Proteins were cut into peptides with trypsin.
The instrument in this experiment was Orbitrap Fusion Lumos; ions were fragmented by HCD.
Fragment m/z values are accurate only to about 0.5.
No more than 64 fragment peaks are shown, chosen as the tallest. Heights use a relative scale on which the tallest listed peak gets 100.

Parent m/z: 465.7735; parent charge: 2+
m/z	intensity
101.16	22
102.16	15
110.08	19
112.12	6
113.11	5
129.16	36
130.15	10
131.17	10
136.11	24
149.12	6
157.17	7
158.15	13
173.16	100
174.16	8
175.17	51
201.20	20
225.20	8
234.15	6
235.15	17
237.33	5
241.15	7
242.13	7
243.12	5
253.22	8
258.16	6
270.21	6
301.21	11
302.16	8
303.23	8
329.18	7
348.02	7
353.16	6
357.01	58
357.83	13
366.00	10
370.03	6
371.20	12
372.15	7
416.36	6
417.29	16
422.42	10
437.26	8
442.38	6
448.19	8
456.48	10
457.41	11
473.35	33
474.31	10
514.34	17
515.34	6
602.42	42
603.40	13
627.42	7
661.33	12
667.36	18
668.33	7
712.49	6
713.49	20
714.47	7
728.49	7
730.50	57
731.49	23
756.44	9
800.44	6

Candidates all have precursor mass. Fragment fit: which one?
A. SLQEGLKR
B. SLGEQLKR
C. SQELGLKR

SLQEGLKR, listed as A.

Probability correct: 0.99
Assigned peaks: a2 = 173.16; y6 = 730.50; y1 = 175.17; y5 = 602.42; y4 = 473.35; y6 13C = 731.49; b2 = 201.20; y6-17 = 713.49; y1-17 = 158.15; y5 13C = 603.40; a3 = 301.21; y6^2 = 366.00; y7^2 = 422.42; y4 13C = 474.31; b7 = 756.44; y2 = 303.23; y6-17 13C = 714.47; b3 = 329.18; a7 = 728.49; y1-18 = 157.17; y3 = 416.36; y6-18 = 712.49; b5 = 515.34; y4^2 = 237.33